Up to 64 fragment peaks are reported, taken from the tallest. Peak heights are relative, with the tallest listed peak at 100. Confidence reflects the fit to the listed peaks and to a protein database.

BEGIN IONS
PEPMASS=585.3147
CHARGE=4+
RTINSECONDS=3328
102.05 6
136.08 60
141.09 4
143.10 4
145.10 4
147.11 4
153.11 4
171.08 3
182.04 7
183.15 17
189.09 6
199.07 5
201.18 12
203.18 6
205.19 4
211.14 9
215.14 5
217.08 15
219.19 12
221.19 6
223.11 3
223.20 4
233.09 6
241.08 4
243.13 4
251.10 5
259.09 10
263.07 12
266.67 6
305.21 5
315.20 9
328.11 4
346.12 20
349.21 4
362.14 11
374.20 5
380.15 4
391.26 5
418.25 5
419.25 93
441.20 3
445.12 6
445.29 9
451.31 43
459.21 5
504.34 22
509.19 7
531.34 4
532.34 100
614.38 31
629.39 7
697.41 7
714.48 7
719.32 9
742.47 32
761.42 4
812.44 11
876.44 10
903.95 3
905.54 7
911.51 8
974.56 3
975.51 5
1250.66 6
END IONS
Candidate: (itraq8)-NLPIYSEEIVDM(ox)YK(itraq8)
Confidence: 99%
Molecular formula: C92[13C]14H168N22[15N]2O32S
Monoisotopic mass: 2337.2388 Da
Matched intensity: 84%
Bond coverage: 11 of 13
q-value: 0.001
Protein match: Myosin-9 (Myh9, Q62812)
Measured neutral mass: 2337.230 Da
Fragment matches:
102.05: E immonium
136.08: Y immonium
183.15: internal LP-CO
189.09: internal SE-CO
199.07: internal SE-H2O
211.14: internal LP
215.14: internal EI-CO
217.08: internal SE
223.11: internal YS-CO
233.09: internal YS-H2O
241.08: internal EE-H2O
243.13: internal EI
251.10: internal YS
259.09: internal EE
263.07: internal DM(ox)
305.21: tag ion
328.11: internal SEE-H2O
346.12: internal SEE
362.14: internal VDM(ox)
374.20: internal PIY
380.15: internal YSE
391.26: a_1
419.25: b_1
451.31: y_1
459.21: internal SEEI
504.34: a_2
509.19: internal YSEE
532.34: b_2
614.38: y_2
629.39: b_3
697.41: y_3-CH4SO
714.48: a_4
719.32: internal PIYSEE
742.47: b_4
761.42: y_3
812.44: y_4-CH4SO
876.44: y_4
903.95: y_12(2+)
905.54: b_5
911.51: y_5-CH4SO
974.56: b_6-H2O
975.51: y_5
1250.66: b_8

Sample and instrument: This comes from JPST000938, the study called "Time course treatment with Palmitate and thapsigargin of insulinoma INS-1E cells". Source organism: Rattus rattus. Experimental condition: material: INS-1E insulinoma cells; strain: INS-1E. The sample was digested using trypsin. Run on LTQ Orbitrap Velos, fragmented with HCD.